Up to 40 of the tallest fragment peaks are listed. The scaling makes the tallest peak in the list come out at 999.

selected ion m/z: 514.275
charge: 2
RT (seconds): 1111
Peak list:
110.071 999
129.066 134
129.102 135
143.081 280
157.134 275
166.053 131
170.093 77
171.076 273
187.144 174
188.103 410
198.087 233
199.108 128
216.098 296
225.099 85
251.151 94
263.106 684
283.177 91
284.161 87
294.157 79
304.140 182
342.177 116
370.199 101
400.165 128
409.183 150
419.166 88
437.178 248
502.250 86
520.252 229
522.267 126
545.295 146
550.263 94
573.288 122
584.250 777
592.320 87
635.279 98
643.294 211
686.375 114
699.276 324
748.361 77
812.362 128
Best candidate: ALNHHIHSV
ID confidence: strong
Mods: none
Calculated monoisotopic mass: 1026.5359 Da
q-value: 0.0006
Species: Homo sapiens
Measured neutral mass: 1026.535 Da
Ion assignments: 342.18 [y3], 592.32 [y5], 573.29 [b5], 686.38 [b6], 157.13 [a2], 545.30 [a5], 502.25 [int LNHH], 110.07 [Imm-H]

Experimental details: The sample comes from Homo sapiens. The sample: material: lung tumor tissue; clinical group: non-small cell lung carcinoma; extract: MHC class I immunoprecipitation (W6/32), eluted peptides. There was no protease digestion in this experiment. Source instrument: orbitrap.